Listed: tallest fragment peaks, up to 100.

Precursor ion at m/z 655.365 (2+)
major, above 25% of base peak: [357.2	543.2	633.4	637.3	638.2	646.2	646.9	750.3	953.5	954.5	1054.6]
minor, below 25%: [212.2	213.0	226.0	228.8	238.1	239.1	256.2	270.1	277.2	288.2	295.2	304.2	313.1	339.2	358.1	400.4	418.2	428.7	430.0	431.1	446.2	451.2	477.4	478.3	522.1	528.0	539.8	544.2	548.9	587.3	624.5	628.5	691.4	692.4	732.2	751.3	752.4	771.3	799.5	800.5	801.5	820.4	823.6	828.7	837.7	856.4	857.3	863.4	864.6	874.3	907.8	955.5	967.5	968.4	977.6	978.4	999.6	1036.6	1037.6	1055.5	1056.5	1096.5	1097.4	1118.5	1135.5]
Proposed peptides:
1) (+26)-TKTPGPGAQSALR, probability 85%
2) none of these, probability 15%
Mods: an acetaldehyde adduct on the N-terminus; Theoretical neutral mass: 1308.7150 Da; Intensity explained: 47%; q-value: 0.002; Measured neutral mass: 1308.715 Da; Residues the ladder does not order: T1-K2, P6-Q9, S10-A11
Ions assigned: 953.5 [y10], 646.2 [precursor-H2O 2+], 954.5 [y10 isotope], 637.3 [a7], 357.2 [b3], 1054.6 [y11], 477.4 [y10 2+], 528.0 [y11 2+], 628.5 [y6-NH3], 256.2 [b2], 1036.6 [y11-H2O], 1055.5 [y11 isotope], 856.4 [y9], 799.5 [y8], 400.4 [y8 2+], 864.6 [b9], 339.2 [b3-H2O], 428.7 [y9 2+], 358.1 [b3 isotope], 446.2 [y4], 857.3 [y9 isotope], 239.1 [b2-NH3], 288.2 [y2], 800.5 [y8 isotope], 1135.5 [b12]

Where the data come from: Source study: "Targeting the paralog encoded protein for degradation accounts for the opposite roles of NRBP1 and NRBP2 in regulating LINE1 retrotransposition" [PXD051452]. The material is from Homo sapiens. The sample: strain: MCF-7; material: cells; extract: immunoprecipitate, in-gel trypsin digest. The proteins were cleaved with trypsin. Fragment masses are of low resolution, good to about 0.5 m/z.